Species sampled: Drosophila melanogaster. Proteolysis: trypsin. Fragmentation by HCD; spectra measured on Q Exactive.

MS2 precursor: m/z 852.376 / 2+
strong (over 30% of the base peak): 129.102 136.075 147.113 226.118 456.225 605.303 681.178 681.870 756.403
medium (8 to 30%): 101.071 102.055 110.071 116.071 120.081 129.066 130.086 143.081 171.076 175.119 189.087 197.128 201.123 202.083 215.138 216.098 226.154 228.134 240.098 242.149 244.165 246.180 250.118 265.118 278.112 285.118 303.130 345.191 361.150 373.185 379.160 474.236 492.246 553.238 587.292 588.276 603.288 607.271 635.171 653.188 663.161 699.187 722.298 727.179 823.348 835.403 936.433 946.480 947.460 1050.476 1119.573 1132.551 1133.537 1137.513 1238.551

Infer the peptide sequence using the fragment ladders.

The precursor m/z of 852.376 at charge 2+ translates to a neutral mass of 1702.737 Da.

The y-ion series, read from the C-terminus, with a start of 19.018 (water plus a proton):
y1 147.113: +128.095 = K
y2 246.180: +99.067 = V
y4 492.246: +246.066 = a gap that could be D + M
y5 607.271: +115.025 = D
y6 722.298: +115.027 = D
y7 823.348: +101.050 = T
y8 936.433: +113.085 = L/I
y9 1050.476: +114.043 = N
y10 1137.513: +87.037 = S
y11 1238.551: +101.038 = T
Last y ion to MH+: 465.19 = unidentified residues

Here is the b series, read from the N-terminus and starting from a proton (1.007):
b2 189.087: +188.080 = a gap that could be G + M, or S + T
b3 303.130: +114.043 = N

Across the two ladders, b 303.130 to the complement of y 1238.551: 163.07 = Y

From these steps alone: [gap 188.080]NYTSNLTDD[gap 246.066]VK. L is written for L/I.

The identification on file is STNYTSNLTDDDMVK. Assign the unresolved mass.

ST accounts for the 188.080 gap (calc. 188.080).
DM accounts for the 246.066 gap (calc. 246.067).
Calculated mass 1702.736 Da; observed 1702.737 Da.

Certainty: 99%
Fragment assignments:
- 129.102: y1-18
- 130.086: y1-17
- 136.075: Imm-Y
- 147.113: y1
- 171.076: b2-18
- 189.087: b2
- 246.180: y2
- 285.118: b3-18
- 303.130: b3
- 361.150: TNY-18 internal
- 379.160: TNY internal
- 474.236: y4-18
- 492.246: y4
- 607.271: y5
- 722.298: y6
- 823.348: y7
- 936.433: y8
- 1050.476: y9
- 1137.513: y10
- 1238.551: y11